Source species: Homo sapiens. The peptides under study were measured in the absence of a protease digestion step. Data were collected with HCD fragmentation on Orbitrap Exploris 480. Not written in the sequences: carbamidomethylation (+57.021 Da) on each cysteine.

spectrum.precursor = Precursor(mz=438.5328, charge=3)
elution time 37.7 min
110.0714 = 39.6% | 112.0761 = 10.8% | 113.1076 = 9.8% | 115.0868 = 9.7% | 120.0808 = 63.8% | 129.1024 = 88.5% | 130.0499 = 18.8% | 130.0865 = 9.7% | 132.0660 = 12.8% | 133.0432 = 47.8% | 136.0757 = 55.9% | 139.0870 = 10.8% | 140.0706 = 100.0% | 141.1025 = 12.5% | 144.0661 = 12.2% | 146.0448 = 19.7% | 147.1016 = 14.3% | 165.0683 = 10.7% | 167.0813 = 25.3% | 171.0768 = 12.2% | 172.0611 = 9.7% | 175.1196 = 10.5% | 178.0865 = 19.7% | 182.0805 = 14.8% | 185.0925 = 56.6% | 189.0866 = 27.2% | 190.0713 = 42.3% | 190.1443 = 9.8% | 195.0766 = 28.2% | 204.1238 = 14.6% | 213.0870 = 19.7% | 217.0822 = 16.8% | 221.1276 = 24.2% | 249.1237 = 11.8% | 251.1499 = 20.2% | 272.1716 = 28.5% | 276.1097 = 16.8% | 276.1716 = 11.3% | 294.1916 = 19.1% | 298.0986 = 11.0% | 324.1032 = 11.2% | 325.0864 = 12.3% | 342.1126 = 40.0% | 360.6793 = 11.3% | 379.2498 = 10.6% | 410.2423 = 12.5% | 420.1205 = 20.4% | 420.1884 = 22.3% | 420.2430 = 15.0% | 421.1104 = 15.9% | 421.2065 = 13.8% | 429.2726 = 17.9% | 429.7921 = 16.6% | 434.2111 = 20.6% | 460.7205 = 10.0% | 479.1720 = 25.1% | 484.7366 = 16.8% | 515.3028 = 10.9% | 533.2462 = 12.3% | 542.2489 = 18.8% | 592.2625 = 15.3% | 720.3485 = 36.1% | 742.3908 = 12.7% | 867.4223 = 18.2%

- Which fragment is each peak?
  110.0714 = imm H | 120.0808 = imm F | 133.0432 = imm C(cam) | 136.0757 = imm Y | 182.0805 = y1 | 213.0870 = b2-18 | 324.1032 = y2-18 | 342.1126 = y2 | 360.6793 = y5^2+ | 434.2111 = y6^2+ | 479.1720 = y3 | 484.7366 = y7^2+ | 533.2462 = y8-18^2+ | 542.2489 = y8^2+ | 592.2625 = y4 | 720.3485 = y5 | 867.4223 = y6

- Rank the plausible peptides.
  1. ETDTFKLHCY - very high, 99%

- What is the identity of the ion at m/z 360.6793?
  You are looking at y5^2+ at m/z 360.6793, which corresponds to the last 5 residues (KLHCY), charge 2+.

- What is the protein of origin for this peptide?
  Trafficking protein particle complex subunit 4 (TRAPPC4, Q9Y296), residues 138 to 147.